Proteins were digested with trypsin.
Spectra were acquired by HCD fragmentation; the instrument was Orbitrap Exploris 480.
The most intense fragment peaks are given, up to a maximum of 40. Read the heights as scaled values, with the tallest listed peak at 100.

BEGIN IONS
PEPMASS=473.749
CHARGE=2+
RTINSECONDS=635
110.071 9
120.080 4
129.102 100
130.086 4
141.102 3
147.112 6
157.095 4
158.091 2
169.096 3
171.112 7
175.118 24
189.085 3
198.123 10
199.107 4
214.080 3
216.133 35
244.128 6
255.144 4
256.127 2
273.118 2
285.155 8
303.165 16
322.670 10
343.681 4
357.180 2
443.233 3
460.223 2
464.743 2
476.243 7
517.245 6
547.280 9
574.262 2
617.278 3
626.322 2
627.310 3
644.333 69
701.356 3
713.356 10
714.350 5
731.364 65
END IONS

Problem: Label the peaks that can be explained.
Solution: 141.102 int PA-CO | 158.091 y1-NH3+ | 169.096 int PA | 175.118 y1+ | 198.123 b2-H2O+ | 199.107 b2-NH3+ | 216.133 b2+ | 256.127 int SPA | 273.118 y2-NH3+ | 285.155 b3-H2O+ | 303.165 b3+ | 322.670 y6++ | 357.180 y7-H2O++ | 464.743 precursor-H2O++ | 476.243 y4+ | 547.280 y5+ | 626.322 y6-H2O+ | 627.310 y6-NH3+ | 644.333 y6+ | 713.356 y7-H2O+ | 731.364 y7+

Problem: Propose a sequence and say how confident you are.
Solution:
- SKSPASVDR (secure)

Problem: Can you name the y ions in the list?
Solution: y1, y4, y5, y6 and y7.

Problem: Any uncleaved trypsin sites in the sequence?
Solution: n = 1; after K2.

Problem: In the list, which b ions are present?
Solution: b2 and b3.

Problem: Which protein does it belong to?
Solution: Serine/arginine-rich splicing factor 5 (SRSF5, Q13243), residues 248 to 256.